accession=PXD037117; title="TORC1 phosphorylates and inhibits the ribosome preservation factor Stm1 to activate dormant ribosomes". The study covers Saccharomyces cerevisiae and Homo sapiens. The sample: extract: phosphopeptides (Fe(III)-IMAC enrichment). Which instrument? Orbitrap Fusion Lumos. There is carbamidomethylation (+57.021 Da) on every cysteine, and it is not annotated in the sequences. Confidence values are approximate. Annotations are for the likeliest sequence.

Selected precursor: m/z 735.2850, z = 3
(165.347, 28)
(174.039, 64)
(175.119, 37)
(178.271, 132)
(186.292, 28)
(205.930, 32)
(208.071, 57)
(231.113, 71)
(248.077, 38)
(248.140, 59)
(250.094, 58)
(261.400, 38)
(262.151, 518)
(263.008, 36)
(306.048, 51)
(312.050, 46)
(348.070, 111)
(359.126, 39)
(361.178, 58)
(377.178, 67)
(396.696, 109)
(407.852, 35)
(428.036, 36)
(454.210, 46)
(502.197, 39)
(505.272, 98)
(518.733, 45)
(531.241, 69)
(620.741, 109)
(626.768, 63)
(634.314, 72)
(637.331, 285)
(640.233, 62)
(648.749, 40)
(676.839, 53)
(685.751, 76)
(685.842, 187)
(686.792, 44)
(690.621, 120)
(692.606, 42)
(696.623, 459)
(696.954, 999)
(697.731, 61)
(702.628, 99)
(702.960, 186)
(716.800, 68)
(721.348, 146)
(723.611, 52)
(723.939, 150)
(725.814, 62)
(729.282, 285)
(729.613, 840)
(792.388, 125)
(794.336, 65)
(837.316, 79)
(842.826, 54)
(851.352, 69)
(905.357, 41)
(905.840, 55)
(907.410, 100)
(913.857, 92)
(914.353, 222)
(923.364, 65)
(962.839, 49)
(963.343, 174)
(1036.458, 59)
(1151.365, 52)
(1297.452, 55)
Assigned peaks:
175.119	y1+
262.151	y2+
377.178	y3+
505.272	y4+
634.314	y5+
721.348	y6+
361.178	y6++
792.388	y7+
396.696	y7++
907.410	y8+
454.210	y8++
1036.458	y9+
518.733	y9++
626.768	y11++
842.826	y14++
692.606	y17+++
851.352	y15-H3PO4++
502.197	b4-H2O+
640.233	b5-NH3+
1151.365	b9-NH3+
697.731	b11-H2O++
962.839	b16-H2O++
963.343	b16-NH3++
248.140	a2+
702.628	p-H3PO4+++
729.282	p-H2O+++
729.613	p-NH3+++
702.960	p-H3PO4+++ isotope
Leading candidate: QFEDHQS(ph)SEEDASEKDSR, 90% / QFEDHQSS(ph)EEDASEKDSR, 5%
The doubt is over which residue is modified.
Theoretical neutral mass: 2202.8339 Da; Precursor mass error: -0.3 ppm; Share of listed intensity explained: 45%; Bonds covered: 12 of 17; Residues the ladder does not order: F2-D4, H5-S7, S8-E9